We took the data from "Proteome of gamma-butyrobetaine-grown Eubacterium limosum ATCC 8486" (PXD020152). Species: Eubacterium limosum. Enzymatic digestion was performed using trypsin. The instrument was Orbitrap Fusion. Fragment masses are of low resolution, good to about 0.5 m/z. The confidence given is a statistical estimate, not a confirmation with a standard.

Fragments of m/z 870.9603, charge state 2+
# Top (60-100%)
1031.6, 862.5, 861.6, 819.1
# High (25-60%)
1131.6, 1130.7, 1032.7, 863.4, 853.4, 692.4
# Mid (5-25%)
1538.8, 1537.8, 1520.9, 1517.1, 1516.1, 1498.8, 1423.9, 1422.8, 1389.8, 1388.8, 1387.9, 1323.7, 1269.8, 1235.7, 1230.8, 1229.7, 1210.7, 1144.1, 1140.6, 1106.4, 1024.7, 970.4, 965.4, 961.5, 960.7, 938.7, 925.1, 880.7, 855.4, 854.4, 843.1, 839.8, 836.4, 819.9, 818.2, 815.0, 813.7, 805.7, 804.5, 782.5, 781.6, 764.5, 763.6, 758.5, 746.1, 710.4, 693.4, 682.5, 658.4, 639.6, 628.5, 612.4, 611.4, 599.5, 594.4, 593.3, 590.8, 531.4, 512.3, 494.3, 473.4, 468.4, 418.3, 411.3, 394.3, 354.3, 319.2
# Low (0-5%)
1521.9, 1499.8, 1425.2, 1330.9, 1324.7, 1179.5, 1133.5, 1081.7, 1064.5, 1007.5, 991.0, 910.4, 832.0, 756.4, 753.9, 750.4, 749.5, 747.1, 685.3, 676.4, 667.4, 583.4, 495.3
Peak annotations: y3 = 319.2; b3 = 354.3; b4-NH3 = 394.3; b4 = 411.3; y4 = 418.3; b5-H2O = 494.3; b5 = 512.3; y5 = 531.4; a6 = 583.4; b6-H2O = 593.3; b6 = 611.4; b6 iso1 = 612.4; a7 = 682.5; b7-H2O = 692.4; b7 = 710.4; y16²⁺ = 758.5; b8 = 781.6; b8 iso1 = 782.5; y8 = 804.5; y8 iso1 = 805.7; y9 = 861.6; b9 = 880.7; y10 = 960.7; y10 iso1 = 961.5; b11-NH3 = 1007.5; b11 = 1024.7; y11 = 1031.6; y11 iso1 = 1032.7; b12-NH3 = 1064.5; b12 = 1081.7; y12 = 1130.7; b13 = 1210.7; y13 = 1229.7; y13 iso1 = 1230.8; b14 = 1323.7; b14 iso1 = 1324.7; y14 = 1330.9; y15 = 1387.9; b15 = 1422.8; b15 iso1 = 1423.9; y16-NH3 = 1498.8; y16-NH3 iso1 = 1499.8; b16-NH3 = 1520.9; b16-NH3 iso1 = 1521.9; b16 = 1537.8; b16 iso1 = 1538.8
Proposed peptide: PQQGTVVAVGSGEIVDGK - very strong, 99%
Calculated mass: 1739.9054 Da
Protein match: Co-chaperonin GroES (groES, A0AAC9W3J5)
Location: 35-52
Residues the ladder does not order: P1-Q2, G17-K18